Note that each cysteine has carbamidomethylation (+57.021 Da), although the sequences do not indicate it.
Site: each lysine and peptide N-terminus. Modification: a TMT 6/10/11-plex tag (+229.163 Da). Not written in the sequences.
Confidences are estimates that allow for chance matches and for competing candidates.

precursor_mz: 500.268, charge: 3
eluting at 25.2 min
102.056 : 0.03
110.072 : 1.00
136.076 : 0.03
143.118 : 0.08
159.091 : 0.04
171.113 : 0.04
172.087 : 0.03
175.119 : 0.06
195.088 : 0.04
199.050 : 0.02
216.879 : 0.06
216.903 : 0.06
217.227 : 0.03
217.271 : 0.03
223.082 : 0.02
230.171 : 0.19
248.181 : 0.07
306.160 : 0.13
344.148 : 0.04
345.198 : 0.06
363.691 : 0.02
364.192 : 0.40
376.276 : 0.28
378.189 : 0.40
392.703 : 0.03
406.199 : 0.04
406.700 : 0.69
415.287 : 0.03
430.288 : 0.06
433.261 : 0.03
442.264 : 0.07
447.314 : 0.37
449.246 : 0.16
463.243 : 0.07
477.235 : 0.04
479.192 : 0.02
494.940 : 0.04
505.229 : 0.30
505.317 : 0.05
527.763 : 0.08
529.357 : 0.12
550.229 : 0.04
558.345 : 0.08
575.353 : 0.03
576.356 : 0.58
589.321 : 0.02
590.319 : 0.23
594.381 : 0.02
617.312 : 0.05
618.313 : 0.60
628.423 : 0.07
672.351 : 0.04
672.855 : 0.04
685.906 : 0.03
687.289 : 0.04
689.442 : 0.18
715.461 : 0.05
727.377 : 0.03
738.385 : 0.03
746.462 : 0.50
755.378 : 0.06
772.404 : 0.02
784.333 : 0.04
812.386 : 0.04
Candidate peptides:
- SLVVSPHEDMR [confident]
Matched intensity: 23%
Backbone bonds with an ion: 8 of 10
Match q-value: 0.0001
Organism: Rattus norvegicus
Measured neutral mass: 1497.782 Da
Order not shown by the fragments: S1-L2, E8-D9
Peak annotations: y_1+ at 175.119; y_2+ at 306.160; y_4+ at 550.229; y_5+ at 687.289; y_5++ at 344.148; y_6+ at 784.333; b_2+ at 430.288; b_3+ at 529.357; b_4+ at 628.423; b_5+ at 715.461; internal-PHED at 479.192; immonium E at 102.056; immonium H at 110.072; intact tag at 230.171

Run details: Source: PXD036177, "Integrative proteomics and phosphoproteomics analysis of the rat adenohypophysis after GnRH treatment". The sample under study is from Rattus norvegicus. Recorded for this sample: material: adenohypophysis; multiplexed conditions: negative control and GnRH (gonadorelin) treated. Proteolytic enzyme: trypsin. Acquisition details: instrument Q Exactive HF, fragmentation HCD.